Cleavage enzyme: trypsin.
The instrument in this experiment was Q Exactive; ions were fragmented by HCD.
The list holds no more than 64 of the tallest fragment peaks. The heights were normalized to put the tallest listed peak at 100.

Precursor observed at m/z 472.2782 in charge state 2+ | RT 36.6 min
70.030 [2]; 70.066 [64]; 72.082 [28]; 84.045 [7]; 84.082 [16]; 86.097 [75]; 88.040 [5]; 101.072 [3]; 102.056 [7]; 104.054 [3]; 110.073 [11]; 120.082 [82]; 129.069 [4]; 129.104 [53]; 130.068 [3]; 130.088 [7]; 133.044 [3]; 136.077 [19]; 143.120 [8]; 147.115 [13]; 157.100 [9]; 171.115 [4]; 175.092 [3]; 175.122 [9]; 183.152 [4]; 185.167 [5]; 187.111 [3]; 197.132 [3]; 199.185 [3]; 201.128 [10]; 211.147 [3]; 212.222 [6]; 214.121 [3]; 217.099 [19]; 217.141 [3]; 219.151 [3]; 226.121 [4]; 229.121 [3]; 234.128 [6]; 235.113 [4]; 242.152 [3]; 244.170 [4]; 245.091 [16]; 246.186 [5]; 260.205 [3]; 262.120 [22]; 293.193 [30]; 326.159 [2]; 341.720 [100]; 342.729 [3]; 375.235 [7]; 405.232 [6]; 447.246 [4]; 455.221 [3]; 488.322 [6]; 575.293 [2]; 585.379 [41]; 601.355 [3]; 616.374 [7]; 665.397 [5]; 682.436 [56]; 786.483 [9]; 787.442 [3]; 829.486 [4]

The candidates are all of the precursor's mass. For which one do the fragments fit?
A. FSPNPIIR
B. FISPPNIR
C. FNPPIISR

Final answer: C, FNPPIISR. For the b and y ions, the match counts are 1 for A, 1 for B and 8 for C.

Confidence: good
Peak assignments:
y1 175.122
y3 375.235
y4 488.322
y5 585.379
y5++ 293.193
y6 682.436
y6++ 341.720
b2 262.120
y6-NH3 665.397
b2-NH3 245.091
a2 234.128
internal PI-CO 183.152
internal PI 211.147
imm(P) 70.066
imm(L/I) 86.097
imm(F) 120.082